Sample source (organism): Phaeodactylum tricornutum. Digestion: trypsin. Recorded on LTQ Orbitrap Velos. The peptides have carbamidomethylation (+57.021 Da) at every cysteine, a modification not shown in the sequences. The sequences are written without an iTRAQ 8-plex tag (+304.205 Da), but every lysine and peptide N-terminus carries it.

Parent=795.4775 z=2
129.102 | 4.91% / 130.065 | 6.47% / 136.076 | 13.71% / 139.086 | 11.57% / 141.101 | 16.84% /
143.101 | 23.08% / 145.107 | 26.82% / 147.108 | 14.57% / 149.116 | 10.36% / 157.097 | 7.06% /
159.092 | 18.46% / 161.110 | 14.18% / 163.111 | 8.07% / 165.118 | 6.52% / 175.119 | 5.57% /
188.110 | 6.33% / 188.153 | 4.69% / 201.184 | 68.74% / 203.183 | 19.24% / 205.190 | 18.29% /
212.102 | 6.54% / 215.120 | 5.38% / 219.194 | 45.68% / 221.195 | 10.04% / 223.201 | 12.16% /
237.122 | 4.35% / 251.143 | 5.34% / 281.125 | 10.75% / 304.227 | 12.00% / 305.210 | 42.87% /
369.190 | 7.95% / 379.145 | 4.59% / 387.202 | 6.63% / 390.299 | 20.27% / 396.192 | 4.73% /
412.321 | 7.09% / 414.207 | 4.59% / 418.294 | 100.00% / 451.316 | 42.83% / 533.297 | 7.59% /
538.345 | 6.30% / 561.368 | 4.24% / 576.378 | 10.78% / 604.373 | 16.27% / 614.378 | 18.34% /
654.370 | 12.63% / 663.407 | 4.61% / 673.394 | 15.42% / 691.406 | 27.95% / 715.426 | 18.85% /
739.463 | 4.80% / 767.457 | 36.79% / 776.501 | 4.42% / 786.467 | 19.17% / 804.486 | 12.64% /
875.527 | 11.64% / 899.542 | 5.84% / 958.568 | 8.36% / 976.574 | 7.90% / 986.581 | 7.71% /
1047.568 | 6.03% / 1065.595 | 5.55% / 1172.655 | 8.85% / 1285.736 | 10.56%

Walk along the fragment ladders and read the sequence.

The precursor's neutral mass is 1588.940 Da, given m/z 795.4775 and charge 2+.

y series, read from the C-terminus, beginning at water plus a proton (19.018):
y1 451.316: +432.298 = K(+304.21)
y2 614.378: +163.062 = Y
y3 715.426: +101.048 = T
y4 786.467: +71.041 = A
y5 899.542: +113.075 = L/I
y6 986.581: +87.039 = S
y7 1172.655: +186.074 = W
Interval from the last y ion to the full peptide (MH+): 417.29 = L/I with the terminal +304.21

Beginning at a proton (1.007), read the b ions from the N-terminus:
b1 418.294: +417.287 = L/I with the terminal +304.21
b2 604.373: +186.079 = W
b3 691.406: +87.033 = S
b4 804.486: +113.080 = L/I
b5 875.527: +71.041 = A
b6 976.574: +101.047 = T
MH+ less water exceeds the last b ion by 595.36, corresponding to a gap (could be K(+304.21) + Y, in either order)

Result: IWSLATYK, 1588.944 Da (calculated). Telling L from I takes more than these masses.

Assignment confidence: almost certain
Peaks accounted for: 136.08 Y immonium, 159.09 W immonium, 305.21 whole tag, 369.19 int(WSL-H2O), 387.20 int(WSL), 390.30 a1, 418.29 b1, 451.32 y1, 576.38 a2, 604.37 b2, 614.38 y2, 663.41 a3, 673.39 b3-H2O, 691.41 b3, 715.43 y3, 786.47 y4, 804.49 b4, 875.53 b5, 899.54 y5, 958.57 b6-H2O, 976.57 b6, 986.58 y6, 1172.66 y7